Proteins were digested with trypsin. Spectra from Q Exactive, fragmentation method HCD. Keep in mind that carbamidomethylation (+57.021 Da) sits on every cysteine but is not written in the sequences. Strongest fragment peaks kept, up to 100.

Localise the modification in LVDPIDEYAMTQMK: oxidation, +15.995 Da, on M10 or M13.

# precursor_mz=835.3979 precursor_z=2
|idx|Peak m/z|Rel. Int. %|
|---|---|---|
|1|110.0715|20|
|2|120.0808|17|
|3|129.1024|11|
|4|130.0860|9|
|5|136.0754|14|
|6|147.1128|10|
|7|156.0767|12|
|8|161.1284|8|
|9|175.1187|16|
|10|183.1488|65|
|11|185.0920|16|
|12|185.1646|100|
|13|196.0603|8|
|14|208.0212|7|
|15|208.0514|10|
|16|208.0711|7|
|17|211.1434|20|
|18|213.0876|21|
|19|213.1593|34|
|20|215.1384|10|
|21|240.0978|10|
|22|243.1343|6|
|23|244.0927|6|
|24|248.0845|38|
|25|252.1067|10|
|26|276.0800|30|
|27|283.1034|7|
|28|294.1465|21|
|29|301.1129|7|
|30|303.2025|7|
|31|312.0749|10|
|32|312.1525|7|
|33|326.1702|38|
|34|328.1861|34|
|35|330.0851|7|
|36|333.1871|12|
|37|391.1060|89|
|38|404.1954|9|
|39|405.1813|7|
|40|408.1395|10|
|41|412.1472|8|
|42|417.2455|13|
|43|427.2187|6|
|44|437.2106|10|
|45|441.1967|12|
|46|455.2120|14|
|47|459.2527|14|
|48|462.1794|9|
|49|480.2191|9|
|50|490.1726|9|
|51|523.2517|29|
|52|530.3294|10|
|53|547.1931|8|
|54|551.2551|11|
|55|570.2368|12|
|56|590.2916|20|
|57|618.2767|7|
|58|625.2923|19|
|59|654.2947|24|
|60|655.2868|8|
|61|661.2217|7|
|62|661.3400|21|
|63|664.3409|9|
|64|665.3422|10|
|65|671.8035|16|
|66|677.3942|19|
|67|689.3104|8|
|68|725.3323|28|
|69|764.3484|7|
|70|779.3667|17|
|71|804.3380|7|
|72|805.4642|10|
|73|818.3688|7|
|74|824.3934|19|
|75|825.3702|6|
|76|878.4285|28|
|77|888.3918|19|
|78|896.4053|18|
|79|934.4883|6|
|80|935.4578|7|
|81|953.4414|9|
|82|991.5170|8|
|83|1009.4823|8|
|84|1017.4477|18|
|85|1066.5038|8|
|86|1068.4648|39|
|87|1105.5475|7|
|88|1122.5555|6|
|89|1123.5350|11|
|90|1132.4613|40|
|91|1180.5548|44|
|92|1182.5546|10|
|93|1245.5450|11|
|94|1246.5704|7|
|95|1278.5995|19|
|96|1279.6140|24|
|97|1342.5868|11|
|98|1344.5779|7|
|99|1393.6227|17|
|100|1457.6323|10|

Modified at M13: LVDPIDEYAMTQM[+15.9949]K. Take y2 at 294.1465 and y4 at 523.2517: this evidence fits M13 and not M10.

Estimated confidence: very high
Peak assignments: [(185.1646, "a2"), (1132.4613, "y9"), (1068.4648, "y9-CH4SO"), (326.1702, "internal-DPI"), (213.1593, "b2"), (328.1861, "b3"), (523.2517, "y4"), (725.3323, "y6"), (1279.6140, "y11-CH4SO M+1"), (654.2947, "y5"), (294.1465, "y2"), (590.2916, "y5-CH4SO"), (1278.5995, "y11-CH4SO"), (824.3934, "y7-CH4SO"), (888.3918, "y7"), (1017.4477, "y8"), (1393.6227, "y12-CH4SO"), (671.8035, "y11^2"), (136.0754, "imm. Y"), (455.2120, "internal-PIDE"), (459.2527, "y4-CH4SO"), (441.1967, "internal-DPID"), (1342.5868, "y11"), (1245.5450, "y10"), (129.1024, "y1-H2O"), (147.1128, "y1"), (1457.6323, "y12"), (408.1395, "internal-DEY"), (953.4414, "y8-CH4SO"), (404.1954, "y3-H2O"), (130.0860, "y1-NH3"), (689.3104, "internal-PIDEYA"), (405.1813, "y3-NH3"), (618.2767, "internal-PIDEY"), (312.1525, "internal-VDP")]